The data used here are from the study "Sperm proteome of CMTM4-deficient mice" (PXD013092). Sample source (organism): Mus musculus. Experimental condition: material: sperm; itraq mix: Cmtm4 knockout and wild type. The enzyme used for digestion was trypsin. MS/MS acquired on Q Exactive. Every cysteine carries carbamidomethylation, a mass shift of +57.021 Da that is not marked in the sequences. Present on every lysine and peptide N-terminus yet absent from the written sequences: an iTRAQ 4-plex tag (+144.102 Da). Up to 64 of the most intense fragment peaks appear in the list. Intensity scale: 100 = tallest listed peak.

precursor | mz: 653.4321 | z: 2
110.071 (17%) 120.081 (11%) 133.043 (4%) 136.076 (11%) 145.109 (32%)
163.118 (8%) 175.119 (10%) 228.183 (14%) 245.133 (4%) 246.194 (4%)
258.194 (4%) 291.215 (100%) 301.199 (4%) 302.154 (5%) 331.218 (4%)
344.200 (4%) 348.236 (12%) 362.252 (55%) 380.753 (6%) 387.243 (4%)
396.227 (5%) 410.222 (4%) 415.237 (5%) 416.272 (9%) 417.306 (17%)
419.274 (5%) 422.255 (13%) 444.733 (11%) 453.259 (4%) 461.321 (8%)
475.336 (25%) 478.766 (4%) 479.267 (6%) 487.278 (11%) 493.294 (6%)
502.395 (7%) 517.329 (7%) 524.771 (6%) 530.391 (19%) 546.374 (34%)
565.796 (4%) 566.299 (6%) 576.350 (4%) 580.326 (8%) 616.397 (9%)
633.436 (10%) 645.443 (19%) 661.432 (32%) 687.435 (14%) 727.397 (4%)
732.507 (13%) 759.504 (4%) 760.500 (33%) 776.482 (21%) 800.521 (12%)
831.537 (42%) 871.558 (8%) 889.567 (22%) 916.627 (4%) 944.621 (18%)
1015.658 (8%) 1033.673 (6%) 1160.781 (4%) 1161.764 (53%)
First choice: KLMVALAK
P(correct): 0.90
Modifications: only the fixed ones
Chemical formula: C52[13C]9H112N13[15N]3O12S
Organism: Mus musculus
Residues the ladder does not order: none
Matched peaks: {"145.109": "tag ion", "245.133": "int. LM", "291.215": "y1", "302.154": "int. MVA", "344.200": "int. LMV", "362.252": "y2", "380.753": "b4^2", "415.237": "int. LMVA", "416.272": "b5^2", "417.306": "b1", "475.336": "y3", "502.395": "a2", "530.391": "b2", "546.374": "y4", "633.436": "a3", "645.443": "y5", "661.432": "b3", "732.507": "a4", "760.500": "b4", "776.482": "y6", "831.537": "b5", "889.567": "y7", "916.627": "a6", "944.621": "b6", "1015.658": "b7"}